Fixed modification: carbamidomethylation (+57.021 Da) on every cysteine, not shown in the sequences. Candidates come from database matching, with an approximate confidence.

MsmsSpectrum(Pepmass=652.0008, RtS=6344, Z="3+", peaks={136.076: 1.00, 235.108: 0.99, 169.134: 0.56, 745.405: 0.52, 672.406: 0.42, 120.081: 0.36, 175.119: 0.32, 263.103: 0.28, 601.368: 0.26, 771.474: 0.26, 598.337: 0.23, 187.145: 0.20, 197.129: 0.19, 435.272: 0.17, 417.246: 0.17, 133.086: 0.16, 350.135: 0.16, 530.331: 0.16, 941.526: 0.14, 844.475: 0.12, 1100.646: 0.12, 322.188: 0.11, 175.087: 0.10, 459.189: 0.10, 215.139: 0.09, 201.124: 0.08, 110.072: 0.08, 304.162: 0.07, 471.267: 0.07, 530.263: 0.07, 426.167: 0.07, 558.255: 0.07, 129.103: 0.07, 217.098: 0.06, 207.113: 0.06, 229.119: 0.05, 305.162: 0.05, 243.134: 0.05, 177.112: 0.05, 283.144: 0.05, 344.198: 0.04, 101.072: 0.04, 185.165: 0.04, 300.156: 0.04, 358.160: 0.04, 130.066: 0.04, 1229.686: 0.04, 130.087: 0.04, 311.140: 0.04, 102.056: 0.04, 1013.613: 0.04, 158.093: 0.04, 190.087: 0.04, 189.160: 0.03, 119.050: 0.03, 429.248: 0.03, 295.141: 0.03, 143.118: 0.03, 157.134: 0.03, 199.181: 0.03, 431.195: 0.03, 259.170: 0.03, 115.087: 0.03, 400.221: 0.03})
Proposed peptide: DFYADLESK[GG]VAALLER
Chance of being right: 99%
Mods: a diglycine remnant of ubiquitin on K9 | Chemical formula: C87H136N22O29 | Monoisotopic mass: 1952.9844 Da | Matched intensity: 59% | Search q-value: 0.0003 | Species: Homo sapiens | Precursor neutral mass: 1952.981 Da | Order not fixed by the main ion series: D1-F2, A4-L6
Ions assigned: 175.119 [y1], 304.162 [y2], 417.246 [y3], 530.331 [y4], 601.368 [y5], 672.406 [y6], 771.474 [y7], 1013.613 [y8], 1100.646 [y9], 1229.686 [y10], 263.103 [b2], 426.167 [b3], 158.093 [y1-NH3], 400.221 [y3-NH3], 235.108 [a2], 201.124 [int DL-CO], 215.139 [int LE-CO], 229.119 [int DL], 243.134 [int LE], 283.144 [int FY-CO], 300.156 [int ADL], 311.140 [int FY], 350.135 [int YAD], 358.160 [int DLE], 429.248 [int SK[GG]V], 102.056 [imm(E)], 120.081 [imm(F)], 136.076 [imm(Y)]

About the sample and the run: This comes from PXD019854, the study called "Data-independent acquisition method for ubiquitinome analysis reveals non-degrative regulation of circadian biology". Material from Homo sapiens was analysed. Lysis in SDC buffer, reduction/alkylation, trypsin/LysC digestion; basic reversed-phase fractionation into 96 fractions concatenated into pools; K-ε-GG antibody diGly enrichment; nanoLC (50 cm C18) on Q Exactive HF-X, DDA Top12 HCD for library. Sample details: strain: U2OS; material: cells; treatment: MG132 (proteasome inhibitor); dose: 10 µM; time: 4 h; medium: DMEM with 10% fetal bovine serum; extract: diGly (K-ε-GG) antibody enrichment; fraction: pool P2. Digestion was done with trypsin. The fragments were produced by HCD.